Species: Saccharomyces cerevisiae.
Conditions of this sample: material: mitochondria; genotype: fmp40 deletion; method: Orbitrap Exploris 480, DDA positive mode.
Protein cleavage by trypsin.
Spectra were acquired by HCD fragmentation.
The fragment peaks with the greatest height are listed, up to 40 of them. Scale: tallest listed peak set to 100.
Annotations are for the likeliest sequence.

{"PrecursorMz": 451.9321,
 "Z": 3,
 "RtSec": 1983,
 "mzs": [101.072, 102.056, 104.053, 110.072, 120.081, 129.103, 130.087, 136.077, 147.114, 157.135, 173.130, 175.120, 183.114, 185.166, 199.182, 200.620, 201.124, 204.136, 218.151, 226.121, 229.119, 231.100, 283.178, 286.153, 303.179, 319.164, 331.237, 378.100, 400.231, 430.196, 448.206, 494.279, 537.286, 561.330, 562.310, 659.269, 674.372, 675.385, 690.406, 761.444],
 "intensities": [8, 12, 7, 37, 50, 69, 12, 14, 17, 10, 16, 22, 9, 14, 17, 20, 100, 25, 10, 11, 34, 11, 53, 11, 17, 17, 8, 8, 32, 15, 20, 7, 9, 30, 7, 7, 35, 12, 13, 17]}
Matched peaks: 147.114 = y1, 218.151 = y2, 331.237 = y3, 561.330 = y5, 761.444 = y7, 494.279 = b4, 129.103 = y1-H2O, 130.087 = y1-NH3, 201.124 = y2-NH3, 102.056 = Imm-E, 110.072 = Imm-H
Putative peptide: HKDLVSITELAK (confidence 99%)
Modified residues: none; Chemical formula: C60H104N16O19; Monoisotopic mass: 1352.7664 Da; Precursor mass error: +6.0 ppm; Bonds covered: 6 of 11; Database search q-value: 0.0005; Source protein: Kynurenine 3-monooxygenase (BNA4, P38169); Taxon: Saccharomyces cerevisiae; Observed mass: 1352.774 Da